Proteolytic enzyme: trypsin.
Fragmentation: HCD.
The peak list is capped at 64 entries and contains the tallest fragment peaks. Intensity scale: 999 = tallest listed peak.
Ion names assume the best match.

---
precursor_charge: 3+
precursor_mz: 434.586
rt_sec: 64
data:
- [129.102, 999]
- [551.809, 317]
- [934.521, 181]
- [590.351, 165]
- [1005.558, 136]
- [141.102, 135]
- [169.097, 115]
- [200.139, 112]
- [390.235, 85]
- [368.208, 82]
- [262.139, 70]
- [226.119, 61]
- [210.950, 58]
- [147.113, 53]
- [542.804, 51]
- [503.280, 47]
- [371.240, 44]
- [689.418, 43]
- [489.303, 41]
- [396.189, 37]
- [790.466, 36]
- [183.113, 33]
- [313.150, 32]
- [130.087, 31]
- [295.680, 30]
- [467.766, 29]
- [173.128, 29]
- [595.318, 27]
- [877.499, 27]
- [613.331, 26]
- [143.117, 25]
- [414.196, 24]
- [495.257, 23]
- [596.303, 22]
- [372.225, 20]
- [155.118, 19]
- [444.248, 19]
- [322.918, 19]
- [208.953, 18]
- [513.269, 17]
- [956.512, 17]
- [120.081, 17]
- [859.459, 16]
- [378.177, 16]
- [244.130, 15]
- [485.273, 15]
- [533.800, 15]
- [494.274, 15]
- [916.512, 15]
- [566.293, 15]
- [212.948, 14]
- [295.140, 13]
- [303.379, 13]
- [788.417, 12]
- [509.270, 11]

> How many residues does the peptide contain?
Peptide length = 13 residues.

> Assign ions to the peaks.
y1+ at 147.113 | y2+ at 262.139 | y3+ at 390.235 | y4+ at 489.303 | y5+ at 590.351 | y5++ at 295.680 | y6+ at 689.418 | y7+ at 790.466 | y8+ at 877.499 | y9+ at 934.521 | y9++ at 467.766 | y10+ at 1005.558 | y10++ at 503.280 | y11++ at 551.809 | y11+++ at 368.208 | b2+ at 200.139 | b7+ at 613.331 | y1-H2O+ at 129.102 | y1-NH3+ at 130.087 | y2-H2O+ at 244.130 | y3-H2O+ at 372.225 | y9-H2O+ at 916.512 | y11-H2O++ at 542.804 | b2-NH3+ at 183.113 | b6-H2O+ at 494.274 | b6-NH3+ at 495.257 | b7-H2O+ at 595.318 | b7-NH3+ at 596.303 | internal-PA-CO at 141.102 | internal-PA at 169.097 | internal-PAG at 226.119 | internal-PAGS at 313.150 | internal-PAGST at 414.196 | internal-TVKD at 444.248 | internal-PAGSTV at 513.269

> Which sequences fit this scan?
AKPAGSTVTVKDK
ID confidence: 99%